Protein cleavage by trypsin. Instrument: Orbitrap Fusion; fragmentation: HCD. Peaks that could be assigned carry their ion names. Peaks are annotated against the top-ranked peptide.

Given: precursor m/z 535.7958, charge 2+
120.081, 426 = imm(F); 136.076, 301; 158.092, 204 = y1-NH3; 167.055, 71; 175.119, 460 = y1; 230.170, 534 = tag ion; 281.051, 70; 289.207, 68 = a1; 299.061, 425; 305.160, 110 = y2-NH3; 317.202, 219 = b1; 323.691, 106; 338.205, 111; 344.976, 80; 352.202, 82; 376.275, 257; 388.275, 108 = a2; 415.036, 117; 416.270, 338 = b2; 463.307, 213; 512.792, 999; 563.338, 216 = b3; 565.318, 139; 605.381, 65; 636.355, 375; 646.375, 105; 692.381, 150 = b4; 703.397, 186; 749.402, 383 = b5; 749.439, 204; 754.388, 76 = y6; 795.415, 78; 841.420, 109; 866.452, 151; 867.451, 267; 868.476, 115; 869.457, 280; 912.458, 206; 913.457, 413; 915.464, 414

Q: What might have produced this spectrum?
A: (tmt)-SVFEGFR
Confidence in the match: high, 99%
Other possibilities: n/a

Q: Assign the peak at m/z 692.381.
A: The peak at m/z 692.381 is b4: the first 4 residues (SVFE), charge 1+.

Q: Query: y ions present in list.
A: y1 and y6.

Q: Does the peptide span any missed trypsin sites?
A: None were missed.

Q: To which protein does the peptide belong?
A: Dymeclin (CG8230, Q7KNA0), residues 589 to 595.